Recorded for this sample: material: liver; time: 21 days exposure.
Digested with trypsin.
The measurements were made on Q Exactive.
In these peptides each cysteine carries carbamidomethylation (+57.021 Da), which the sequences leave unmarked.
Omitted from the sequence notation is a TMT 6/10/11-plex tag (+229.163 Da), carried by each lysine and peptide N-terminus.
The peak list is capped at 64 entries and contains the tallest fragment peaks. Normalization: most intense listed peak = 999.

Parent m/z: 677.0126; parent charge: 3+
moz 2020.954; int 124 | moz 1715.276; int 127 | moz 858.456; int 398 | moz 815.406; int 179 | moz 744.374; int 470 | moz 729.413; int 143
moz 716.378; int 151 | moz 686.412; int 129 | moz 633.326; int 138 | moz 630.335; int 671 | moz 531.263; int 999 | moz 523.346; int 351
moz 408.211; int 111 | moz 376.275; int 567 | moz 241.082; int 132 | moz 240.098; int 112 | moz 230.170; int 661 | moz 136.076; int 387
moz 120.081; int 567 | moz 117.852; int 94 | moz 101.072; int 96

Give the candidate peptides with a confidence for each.
GEDVNAQEVGDYFK (0.99)

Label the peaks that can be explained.
101.072  immonium Q
120.081  immonium F
136.076  immonium Y
230.170  tag ion
376.275  y1
523.346  y2
531.263  b3
630.335  b4
686.412  y3
716.378  a5
744.374  b5
815.406  b6
858.456  y5

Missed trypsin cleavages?
None.

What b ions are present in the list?
b3, b4, b5 and b6.